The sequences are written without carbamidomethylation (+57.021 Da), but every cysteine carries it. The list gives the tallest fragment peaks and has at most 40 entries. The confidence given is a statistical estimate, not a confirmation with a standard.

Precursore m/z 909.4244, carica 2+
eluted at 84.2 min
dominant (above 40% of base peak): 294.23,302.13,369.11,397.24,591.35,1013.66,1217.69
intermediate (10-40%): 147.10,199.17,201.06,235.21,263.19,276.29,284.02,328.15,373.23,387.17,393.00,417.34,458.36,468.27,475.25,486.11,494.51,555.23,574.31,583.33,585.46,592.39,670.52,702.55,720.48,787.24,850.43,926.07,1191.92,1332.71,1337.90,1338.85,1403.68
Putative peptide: EGDLADGFYMQPTVFK (99%)
Mass error: +0.0 ppm | Explained intensity: 69% | Protein: Aldehyde dehydrogenase (aldA, A0A1S1P1Q5) | Taxon: Methylorubrum extorquens | Neutral mass: 1816.834 Da
What each peak is: 147.10: y1, 276.29: y2-H2O, 284.02: b3-H2O, 294.23: y2, 302.13: b3, 387.17: a4, 397.24: b4-H2O, 458.36: a5, 468.27: b5-H2O, 486.11: b5, 494.51: y4, 574.31: y5-NH3, 583.33: b6-H2O, 591.35: y5, 592.39: y5+i, 702.55: y12(2+), 850.43: y7, 1013.66: y8, 1217.69: y10, 1332.71: y11, 1403.68: y12

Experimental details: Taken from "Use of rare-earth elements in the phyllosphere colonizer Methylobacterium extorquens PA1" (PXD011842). Taxon: Methylorubrum extorquens PA1. The study examines how rare-earth elements such as La3+ regulate methanol dehydrogenases and other proteins in the phyllosphere bacterium Methylobacterium extorquens PA1. Proteomes of bacteria recovered from Arabidopsis thaliana leaves (in planta) were compared with those of bacteria grown on plates, and La3+-regulated proteins were identified in defined media. Peptides were produced with trypsin as the protease. The spectra come from Orbitrap Fusion, and fragmentation was by HCD. Fragment masses are of low resolution, good to about 0.5 m/z.